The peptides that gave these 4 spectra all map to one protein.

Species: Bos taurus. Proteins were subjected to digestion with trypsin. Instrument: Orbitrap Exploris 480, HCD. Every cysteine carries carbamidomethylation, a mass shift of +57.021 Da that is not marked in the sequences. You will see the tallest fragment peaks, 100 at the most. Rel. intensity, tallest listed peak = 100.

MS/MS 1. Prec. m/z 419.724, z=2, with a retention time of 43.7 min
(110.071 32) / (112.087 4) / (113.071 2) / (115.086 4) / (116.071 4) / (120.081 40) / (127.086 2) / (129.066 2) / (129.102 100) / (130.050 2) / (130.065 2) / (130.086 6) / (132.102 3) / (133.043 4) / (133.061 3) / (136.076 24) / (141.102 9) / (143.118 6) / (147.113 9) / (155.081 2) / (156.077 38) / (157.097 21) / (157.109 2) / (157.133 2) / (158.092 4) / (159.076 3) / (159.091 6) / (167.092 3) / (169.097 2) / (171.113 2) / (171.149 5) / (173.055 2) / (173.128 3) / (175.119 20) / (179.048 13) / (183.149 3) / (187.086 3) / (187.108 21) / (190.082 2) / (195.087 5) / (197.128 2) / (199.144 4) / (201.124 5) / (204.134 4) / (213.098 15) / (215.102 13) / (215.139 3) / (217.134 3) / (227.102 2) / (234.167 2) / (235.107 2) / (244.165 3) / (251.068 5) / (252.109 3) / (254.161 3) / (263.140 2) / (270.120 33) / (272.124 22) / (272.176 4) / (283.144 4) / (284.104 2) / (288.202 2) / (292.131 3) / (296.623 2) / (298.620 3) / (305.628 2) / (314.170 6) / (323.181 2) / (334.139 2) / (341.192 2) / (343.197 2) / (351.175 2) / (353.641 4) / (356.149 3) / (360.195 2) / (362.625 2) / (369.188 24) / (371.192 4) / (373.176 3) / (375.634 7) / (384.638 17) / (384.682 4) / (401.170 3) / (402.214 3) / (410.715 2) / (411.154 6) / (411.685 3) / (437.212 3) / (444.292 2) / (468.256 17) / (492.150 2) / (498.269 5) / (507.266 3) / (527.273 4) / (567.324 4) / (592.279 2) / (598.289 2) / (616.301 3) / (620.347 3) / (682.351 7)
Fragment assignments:
a2: 129.102
y1: 156.077
y3: 270.120
imm H: 110.071
y4: 369.188
b3: 272.124
internal VD-CO: 187.108
b2: 157.097
y5: 468.256
y2: 213.098
internal VD: 215.102
y7: 682.351
internal VDV: 314.170
y2-H2O: 195.087
internal VV-CO: 171.149
b4: 371.192
y6: 567.324
internal VV: 199.144
y3-H2O: 252.109
y4-H2O: 351.175
a4: 343.197
parent-H2O++: 410.715
Candidate sequences:
#1 GVDVVVGGH (prob. 99%)

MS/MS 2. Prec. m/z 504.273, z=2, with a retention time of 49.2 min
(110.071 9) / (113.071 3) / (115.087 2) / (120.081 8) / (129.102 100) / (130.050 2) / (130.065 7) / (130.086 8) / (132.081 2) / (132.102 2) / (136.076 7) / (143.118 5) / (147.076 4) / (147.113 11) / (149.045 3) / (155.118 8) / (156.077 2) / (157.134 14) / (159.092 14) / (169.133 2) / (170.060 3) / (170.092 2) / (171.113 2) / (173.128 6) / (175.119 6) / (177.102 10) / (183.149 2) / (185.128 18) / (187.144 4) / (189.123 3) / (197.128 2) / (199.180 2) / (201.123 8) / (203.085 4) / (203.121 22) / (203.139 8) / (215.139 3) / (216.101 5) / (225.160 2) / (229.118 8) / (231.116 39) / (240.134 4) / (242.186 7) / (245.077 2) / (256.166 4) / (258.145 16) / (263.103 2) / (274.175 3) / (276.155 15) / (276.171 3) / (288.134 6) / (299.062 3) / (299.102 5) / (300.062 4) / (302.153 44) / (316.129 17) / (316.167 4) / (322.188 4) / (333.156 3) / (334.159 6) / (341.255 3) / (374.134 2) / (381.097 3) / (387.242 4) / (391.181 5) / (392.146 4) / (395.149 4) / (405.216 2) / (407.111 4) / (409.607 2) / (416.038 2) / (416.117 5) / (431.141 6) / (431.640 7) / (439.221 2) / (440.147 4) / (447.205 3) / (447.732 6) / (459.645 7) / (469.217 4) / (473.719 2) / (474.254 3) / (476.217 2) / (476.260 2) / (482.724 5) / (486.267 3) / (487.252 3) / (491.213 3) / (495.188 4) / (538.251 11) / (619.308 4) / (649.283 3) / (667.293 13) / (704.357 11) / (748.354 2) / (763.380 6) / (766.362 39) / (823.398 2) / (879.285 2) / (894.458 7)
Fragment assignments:
y1-H2O: 129.102
y6: 766.362
y2-H2O: 258.145
y2: 276.155
y5: 667.293
y1: 147.113
y4: 538.251
imm F: 120.081
y1-NH3: 130.086
b2: 242.186
y7: 894.458
y7++: 447.732
y3: 391.181
internal EFD: 392.146
b3: 341.255
internal VEFD: 491.213
y5-H2O: 649.283
b2-NH3: 225.160
y7-NH3++: 439.221
internal EFD-H2O: 374.134
y6-H2O: 748.354
Candidate sequences:
#1 LKVEFDEK (prob. 99%)

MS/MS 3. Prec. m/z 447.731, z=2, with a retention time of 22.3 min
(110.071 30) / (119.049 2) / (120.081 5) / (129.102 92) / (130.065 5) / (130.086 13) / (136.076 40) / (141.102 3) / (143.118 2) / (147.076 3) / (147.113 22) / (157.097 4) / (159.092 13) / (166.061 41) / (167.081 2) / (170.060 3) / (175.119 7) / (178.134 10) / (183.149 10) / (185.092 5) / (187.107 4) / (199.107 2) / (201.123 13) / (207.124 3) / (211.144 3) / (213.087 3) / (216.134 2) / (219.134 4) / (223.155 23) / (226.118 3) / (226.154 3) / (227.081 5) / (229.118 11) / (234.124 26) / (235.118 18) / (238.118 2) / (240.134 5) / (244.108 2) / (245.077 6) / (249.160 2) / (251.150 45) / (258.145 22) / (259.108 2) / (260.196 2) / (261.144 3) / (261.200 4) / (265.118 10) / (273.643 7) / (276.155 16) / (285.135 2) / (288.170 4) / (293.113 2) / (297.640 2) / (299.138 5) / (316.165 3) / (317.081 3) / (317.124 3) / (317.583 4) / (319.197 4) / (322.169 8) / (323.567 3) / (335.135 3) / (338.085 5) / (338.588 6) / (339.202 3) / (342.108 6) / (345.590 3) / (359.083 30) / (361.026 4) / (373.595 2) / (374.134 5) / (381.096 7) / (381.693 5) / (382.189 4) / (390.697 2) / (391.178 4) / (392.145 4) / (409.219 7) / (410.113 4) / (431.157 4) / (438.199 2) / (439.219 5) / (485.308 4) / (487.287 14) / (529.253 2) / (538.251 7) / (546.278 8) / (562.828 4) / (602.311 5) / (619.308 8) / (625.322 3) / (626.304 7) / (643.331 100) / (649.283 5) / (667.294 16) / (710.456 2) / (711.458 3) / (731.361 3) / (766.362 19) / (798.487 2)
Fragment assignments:
y1-H2O: 129.102
y2-H2O: 258.145
y1: 147.113
y6: 766.362
y5: 667.294
y2: 276.155
y1-NH3: 130.086
b5: 619.308
y4: 538.251
imm F: 120.081
parent-NH3++: 439.219
y5-H2O: 649.283
y3: 391.178
b2-NH3: 211.144
b3-H2O: 339.202
Candidate sequences:
#1 KVEFDEK (prob. 99%)

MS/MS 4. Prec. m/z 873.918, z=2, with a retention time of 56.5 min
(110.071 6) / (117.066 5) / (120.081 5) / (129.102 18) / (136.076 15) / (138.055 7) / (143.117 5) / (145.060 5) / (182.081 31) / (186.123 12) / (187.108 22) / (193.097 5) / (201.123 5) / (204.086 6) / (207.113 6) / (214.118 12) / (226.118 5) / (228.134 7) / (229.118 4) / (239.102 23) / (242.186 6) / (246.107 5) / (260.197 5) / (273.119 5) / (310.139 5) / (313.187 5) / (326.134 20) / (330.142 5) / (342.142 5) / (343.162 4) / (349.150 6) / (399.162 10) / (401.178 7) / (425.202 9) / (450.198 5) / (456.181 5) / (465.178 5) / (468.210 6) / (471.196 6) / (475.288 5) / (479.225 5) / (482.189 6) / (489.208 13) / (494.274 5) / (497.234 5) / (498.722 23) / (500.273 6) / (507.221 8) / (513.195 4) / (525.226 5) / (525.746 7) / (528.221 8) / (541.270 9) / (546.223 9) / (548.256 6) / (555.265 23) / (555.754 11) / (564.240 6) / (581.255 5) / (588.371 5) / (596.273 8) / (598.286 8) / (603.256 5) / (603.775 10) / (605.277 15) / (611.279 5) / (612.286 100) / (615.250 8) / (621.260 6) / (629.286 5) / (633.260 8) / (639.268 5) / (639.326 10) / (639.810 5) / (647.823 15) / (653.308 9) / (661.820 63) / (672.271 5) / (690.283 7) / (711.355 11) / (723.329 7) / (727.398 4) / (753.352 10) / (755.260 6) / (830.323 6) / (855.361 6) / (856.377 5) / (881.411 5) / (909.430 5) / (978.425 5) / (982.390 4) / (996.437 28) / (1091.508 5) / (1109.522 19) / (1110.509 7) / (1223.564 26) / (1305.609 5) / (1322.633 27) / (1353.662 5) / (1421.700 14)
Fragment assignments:
b11++: 612.286
b12++: 661.820
y1: 182.081
b9: 996.437
b12: 1322.633
b11: 1223.564
b10++: 555.265
y2: 239.102
b9++: 498.722
internal VS: 187.108
y3: 326.134
b10: 1109.522
imm Y: 136.076
b13: 1421.700
internal NV-CO: 186.123
internal NV: 214.118
b13++: 711.355
b11-NH3++: 603.775
b7: 753.352
b12-NH3++: 653.308
y4: 425.202
internal IN: 228.134
b2: 242.186
imm H: 110.071
b8: 881.411
b12-NH3: 1305.609
internal SG-CO: 117.066
internal NVV: 313.187
b4: 494.274
b10-H2O: 1091.508
internal DI-CO: 201.123
internal SG: 145.060
b9-H2O: 978.425
internal DIN: 343.162
internal DI: 229.118
Candidate sequences:
#1 IKHDSGDQDINVVSGY (prob. 85%)
#2 IKHDSDGQDINVVSGY (prob. 10%)
The peaks leave doubt about the order of one residue pair.

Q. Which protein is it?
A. 5'-nucleotidase (NT5E, Q05927).

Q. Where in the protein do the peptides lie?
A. GVDVVVGGH (235-243), LKVEFDEK (290-297), KVEFDEK (291-297), IKHDSGDQDINVVSGY (516-531).

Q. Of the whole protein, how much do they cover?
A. Coverage: 33 of 574 residues, 6%.